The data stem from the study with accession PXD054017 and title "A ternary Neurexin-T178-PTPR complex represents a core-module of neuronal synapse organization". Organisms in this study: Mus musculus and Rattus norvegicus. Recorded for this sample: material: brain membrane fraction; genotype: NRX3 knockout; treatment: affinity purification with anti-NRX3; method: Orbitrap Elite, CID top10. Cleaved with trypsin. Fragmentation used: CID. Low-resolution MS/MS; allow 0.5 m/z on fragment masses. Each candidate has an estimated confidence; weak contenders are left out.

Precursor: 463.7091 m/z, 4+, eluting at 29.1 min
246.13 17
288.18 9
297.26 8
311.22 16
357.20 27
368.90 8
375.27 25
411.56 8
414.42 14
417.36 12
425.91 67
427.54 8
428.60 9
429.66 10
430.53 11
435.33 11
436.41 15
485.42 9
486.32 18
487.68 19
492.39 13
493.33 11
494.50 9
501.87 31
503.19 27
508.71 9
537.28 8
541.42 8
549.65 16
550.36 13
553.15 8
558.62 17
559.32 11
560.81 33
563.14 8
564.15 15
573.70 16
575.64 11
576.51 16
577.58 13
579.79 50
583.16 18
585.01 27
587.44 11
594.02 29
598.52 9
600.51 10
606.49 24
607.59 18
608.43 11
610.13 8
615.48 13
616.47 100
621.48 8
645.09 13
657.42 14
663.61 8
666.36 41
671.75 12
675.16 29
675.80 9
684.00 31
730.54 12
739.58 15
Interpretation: N[Deamidated]GRYEDEHPSYQEVK
Match confidence: high
Modifications: deamidation on N1
Calculated mass: 1850.8071 Da
Bonds covered: 8 of 14
Marked peaks: 616.47 is y10^2; 425.91 is y7^2; 579.79 is y14^3; 666.36 is y5; 560.81 is y13^3; 501.87 is b8^2; 594.02 is b10^2; 503.19 is y4; 375.27 is y3; 246.13 is y2; 311.22 is b5^2 or b3-H2O; 739.58 is b12^2; 411.56 is y10^3